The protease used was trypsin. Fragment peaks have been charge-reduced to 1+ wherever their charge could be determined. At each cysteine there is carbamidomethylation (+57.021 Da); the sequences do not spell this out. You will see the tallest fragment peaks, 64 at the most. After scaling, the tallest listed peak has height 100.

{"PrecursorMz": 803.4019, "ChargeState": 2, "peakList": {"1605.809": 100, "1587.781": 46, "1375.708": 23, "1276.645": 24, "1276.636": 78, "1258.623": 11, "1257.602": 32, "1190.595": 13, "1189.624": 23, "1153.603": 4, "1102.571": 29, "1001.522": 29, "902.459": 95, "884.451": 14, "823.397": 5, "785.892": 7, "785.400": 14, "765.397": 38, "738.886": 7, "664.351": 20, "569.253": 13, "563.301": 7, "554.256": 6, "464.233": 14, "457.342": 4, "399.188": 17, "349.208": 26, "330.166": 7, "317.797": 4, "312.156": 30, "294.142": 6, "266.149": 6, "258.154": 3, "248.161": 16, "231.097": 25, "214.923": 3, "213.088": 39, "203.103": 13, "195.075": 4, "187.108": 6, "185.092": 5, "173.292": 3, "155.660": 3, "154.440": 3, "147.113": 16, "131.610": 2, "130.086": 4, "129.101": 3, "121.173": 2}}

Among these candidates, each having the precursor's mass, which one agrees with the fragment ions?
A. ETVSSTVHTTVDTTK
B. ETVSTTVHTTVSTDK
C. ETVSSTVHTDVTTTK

Candidate A.

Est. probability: 99%
Assigned peaks: 129.101 y1-H2O, 130.086 y1-NH3, 147.113 y1, 187.108 int VS, 203.103 a2, 213.088 b2-H2O, 231.097 b2, 248.161 y2, 312.156 b3-H2O, 330.166 b3, 349.208 y3, 399.188 b4-H2O, 464.233 y4, 563.301 y5, 664.351 y6, 738.886 y14²⁺, 765.397 y7, 823.397 b8-H2O, 884.451 y8-H2O, 902.459 y8, 1001.522 y9, 1102.571 y10, 1189.624 y11, 1257.602 b12, 1258.623 y12-H2O, 1276.636 y12, 1375.708 y13